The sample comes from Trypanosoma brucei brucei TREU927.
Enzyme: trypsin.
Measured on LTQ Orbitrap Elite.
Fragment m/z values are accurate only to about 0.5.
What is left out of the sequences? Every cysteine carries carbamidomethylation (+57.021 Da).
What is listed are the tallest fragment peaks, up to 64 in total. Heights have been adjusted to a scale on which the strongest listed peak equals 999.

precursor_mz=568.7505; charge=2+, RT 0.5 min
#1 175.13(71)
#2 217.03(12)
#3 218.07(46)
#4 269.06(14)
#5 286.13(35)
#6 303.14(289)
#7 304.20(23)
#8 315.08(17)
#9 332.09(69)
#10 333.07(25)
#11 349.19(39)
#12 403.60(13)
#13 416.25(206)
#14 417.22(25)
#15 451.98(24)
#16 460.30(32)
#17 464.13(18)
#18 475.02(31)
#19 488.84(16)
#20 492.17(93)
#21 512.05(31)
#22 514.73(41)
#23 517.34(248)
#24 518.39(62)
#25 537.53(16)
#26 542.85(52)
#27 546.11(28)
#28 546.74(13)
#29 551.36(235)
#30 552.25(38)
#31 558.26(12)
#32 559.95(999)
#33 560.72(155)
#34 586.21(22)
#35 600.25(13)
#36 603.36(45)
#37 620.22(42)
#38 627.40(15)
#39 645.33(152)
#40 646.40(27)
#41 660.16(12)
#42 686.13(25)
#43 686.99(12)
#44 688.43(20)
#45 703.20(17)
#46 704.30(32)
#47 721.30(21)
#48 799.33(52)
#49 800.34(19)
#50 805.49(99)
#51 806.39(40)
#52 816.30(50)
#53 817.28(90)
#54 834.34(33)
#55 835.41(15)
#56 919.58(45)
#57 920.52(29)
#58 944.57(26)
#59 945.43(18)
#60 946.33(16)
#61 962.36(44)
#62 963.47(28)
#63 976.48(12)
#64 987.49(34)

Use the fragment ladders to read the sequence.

The precursor ion at m/z 568.7505 carries charge 2+, so its neutral mass is 1135.486 Da.

The y ladder begins at 19.018 (water plus a proton) and is read from the C-terminus:
y1 175.13: +156.11 = R
y2 303.14: +128.01 = K/Q
y3 416.25: +113.11 = L/I
y4 517.34: +101.09 = T
y5 645.33: +127.99 = K/Q
y6 805.49: +160.16 = C(+57.02)
y7 919.58: +114.09 = N
The last y ion falls 216.91 short of MH+, which corresponds to a gap (could be C(+57.02) + G, in either order)

b-ion series, N-terminus onward, starting at 1.007 (a proton):
b2 218.07: +217.06 = a gap (could be C(+57.02) + G, in either order)
b3 332.09: +114.02 = N
b4 492.17: +160.08 = C(+57.02)
b5 620.22: +128.05 = K/Q
b6 721.30: +101.08 = T
b7 834.34: +113.04 = L/I
b8 962.36: +128.02 = K/Q
From: last b ion; to: whole peptide (MH+ - H2O); difference: 156.12 = R

Sequence with mass gaps: (217.06 Da)NC(K/Q)TL(K/Q)R. Read L as L or I.

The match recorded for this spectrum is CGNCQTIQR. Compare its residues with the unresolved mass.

C(+57.02)G weighs 217.052, for the gap of 217.06.
Whole peptide: calculated 1135.486 Da, measured 1135.486.

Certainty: 99%
Ion assignments:
y1: 175.13
y2: 303.14
y3: 416.25
y4: 517.34
y5: 645.33
y6: 805.49
y7: 919.58
y7^2: 460.30
b2: 218.07
b3: 332.09
b4: 492.17
b5: 620.22
b6: 721.30
b7: 834.34
b8: 962.36
y2-17: 286.13
b4-17: 475.02
b6-17: 704.30
b7-18: 816.30
b7-17: 817.28
precursor-18^2: 559.95
y3 M+1: 417.22
y4 M+1: 518.39
y5 M+1: 646.40
b7 M+1: 835.41
y7 M+1: 920.52
b8 M+1: 963.47